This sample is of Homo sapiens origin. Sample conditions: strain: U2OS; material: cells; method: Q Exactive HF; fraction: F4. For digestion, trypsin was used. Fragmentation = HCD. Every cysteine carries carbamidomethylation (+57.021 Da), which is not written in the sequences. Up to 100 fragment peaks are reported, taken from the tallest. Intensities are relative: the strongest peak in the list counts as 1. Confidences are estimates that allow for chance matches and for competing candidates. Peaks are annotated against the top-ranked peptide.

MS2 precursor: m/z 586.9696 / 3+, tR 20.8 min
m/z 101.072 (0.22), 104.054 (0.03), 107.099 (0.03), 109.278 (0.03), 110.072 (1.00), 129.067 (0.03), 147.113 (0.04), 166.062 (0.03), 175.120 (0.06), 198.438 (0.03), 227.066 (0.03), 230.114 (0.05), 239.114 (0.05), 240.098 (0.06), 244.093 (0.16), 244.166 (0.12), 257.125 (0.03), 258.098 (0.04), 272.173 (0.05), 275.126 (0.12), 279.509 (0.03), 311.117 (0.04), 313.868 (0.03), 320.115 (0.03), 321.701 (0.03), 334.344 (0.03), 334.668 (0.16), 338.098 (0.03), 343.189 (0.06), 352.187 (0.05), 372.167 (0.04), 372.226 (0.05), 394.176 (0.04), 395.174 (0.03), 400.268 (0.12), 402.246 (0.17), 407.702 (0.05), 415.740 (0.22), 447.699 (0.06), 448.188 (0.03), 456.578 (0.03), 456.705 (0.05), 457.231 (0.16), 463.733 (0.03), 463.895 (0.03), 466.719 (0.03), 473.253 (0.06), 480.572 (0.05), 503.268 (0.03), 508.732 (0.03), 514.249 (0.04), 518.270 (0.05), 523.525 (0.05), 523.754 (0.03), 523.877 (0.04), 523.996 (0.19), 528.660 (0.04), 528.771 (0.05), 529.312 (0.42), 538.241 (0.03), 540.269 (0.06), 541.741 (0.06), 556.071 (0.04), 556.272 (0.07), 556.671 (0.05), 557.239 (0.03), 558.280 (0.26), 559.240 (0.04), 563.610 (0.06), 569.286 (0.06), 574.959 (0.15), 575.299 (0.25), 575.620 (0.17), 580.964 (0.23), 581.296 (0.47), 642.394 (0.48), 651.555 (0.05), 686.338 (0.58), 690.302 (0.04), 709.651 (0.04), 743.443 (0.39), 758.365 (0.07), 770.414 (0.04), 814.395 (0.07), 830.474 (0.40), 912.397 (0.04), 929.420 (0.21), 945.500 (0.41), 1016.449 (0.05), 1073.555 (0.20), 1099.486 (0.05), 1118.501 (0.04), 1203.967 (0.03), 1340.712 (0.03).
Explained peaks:
- 147.11: y1 +K
- 244.17: y2 +P
- 400.27: y3 +R
- 529.31: y4 +E
- 642.39: y5 +L
- 321.70: y5^2+
- 743.44: y6 +T
- 372.23: y6^2+
- 830.47: y7 +S
- 415.74: y7^2+
- 945.50: y8 +D
- 473.25: y8^2+
- 1073.56: y9 +Q
- 343.19: b2 +RW
- 457.23: b3 +N
- 558.28: b4 +T
- 686.34: b5 +Q
- 814.40: b6 +Q
- 407.70: b6^2+
- 929.42: b7 +D
- 1016.45: b8 +S
- 508.73: b8^2+
- 758.37: b12^2+
- 528.77: y9-17^2+
- 540.27: b4-18
- 334.67: b5-18^2+
- 912.40: b7-17
- 456.71: b7-17^2+
- 1099.49: b9-18
- 580.96: precursor-18^3+
- 581.30: precursor-17^3+
- 230.11: TQ internal
- 244.09: QD internal
- 257.13: QQ internal
- 101.07: immonium Q
ID: RWNTQQDSTLERPK
Match probability: 99%
PTMs: none | Calculated mass: 1757.8809 Da | Intensity explained: 59% | Taxon: Homo sapiens | Observed mass: 1757.887 Da